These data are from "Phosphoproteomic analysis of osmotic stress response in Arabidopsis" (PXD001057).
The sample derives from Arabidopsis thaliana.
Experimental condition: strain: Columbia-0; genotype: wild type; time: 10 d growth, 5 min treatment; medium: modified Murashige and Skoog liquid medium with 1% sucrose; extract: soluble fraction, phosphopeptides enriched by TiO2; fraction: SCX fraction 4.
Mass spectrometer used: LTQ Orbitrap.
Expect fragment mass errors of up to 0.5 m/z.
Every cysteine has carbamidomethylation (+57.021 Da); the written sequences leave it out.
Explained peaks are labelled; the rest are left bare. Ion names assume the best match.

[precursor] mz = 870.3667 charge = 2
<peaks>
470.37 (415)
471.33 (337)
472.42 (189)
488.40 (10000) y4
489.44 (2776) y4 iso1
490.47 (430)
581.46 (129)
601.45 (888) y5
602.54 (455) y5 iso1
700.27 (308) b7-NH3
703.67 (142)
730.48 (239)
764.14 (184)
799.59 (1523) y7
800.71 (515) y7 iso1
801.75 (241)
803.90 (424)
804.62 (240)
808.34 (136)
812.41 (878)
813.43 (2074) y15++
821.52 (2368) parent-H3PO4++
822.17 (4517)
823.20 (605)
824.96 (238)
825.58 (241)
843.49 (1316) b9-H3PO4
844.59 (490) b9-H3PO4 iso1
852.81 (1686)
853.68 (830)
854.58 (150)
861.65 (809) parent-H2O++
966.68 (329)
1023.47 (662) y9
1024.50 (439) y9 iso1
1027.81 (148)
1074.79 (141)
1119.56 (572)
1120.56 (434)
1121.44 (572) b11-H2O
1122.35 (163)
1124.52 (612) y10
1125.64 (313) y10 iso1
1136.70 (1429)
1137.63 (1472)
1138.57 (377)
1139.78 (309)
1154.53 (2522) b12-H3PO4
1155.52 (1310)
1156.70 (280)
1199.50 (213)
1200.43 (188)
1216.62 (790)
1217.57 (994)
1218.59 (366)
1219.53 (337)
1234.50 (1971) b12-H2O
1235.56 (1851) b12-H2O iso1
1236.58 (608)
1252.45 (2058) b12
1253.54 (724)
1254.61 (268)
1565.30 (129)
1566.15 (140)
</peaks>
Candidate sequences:
1) NGNSNQ(deam)TGS(ph)PTLPSER (near certain, 99%)
PTMs: deamidation on Q6 and phosphorylation on S9; Molecular formula: C65H107N22O32P; Theoretical neutral mass: 1738.7159 Da; Bonds covered: 6 of 15; Precursor neutral mass: 1738.719 Da; Order taken from the database: G2-Q6, G8-S9, P10-T11, P13-R16